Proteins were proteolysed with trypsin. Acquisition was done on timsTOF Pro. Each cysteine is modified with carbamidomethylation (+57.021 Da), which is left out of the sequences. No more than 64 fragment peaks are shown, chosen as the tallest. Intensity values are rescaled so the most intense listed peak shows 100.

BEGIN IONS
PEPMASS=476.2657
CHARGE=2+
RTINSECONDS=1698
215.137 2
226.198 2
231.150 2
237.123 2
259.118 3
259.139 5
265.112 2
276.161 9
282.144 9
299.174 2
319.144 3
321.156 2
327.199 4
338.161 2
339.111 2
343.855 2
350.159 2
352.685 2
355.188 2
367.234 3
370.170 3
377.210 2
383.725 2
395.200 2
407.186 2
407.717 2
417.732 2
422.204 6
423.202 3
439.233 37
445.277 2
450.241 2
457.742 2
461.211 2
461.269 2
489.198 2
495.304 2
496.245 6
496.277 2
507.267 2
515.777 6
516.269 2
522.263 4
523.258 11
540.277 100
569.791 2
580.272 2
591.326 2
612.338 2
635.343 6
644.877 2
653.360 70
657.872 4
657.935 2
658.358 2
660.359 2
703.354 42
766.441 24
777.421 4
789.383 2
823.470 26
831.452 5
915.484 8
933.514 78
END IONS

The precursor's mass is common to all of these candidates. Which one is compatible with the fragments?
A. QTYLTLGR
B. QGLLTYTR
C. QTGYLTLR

Option B.

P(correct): 0.99
Fragment ions:
| m/z | ion |
|---|---|
| 215.137 | internal LT |
| 259.139 | y2-NH3 |
| 282.144 | b3-NH3 |
| 299.174 | b3 |
| 383.725 | y6++ |
| 422.204 | y3-NH3 |
| 439.233 | y3 |
| 496.277 | b5-NH3 |
| 522.263 | y4-H2O |
| 523.258 | y4-NH3 |
| 540.277 | y4 |
| 635.343 | y5-H2O |
| 653.360 | y5 |
| 658.358 | b6-H2O |
| 766.441 | y6 |
| 777.421 | b7 |
| 823.470 | y7 |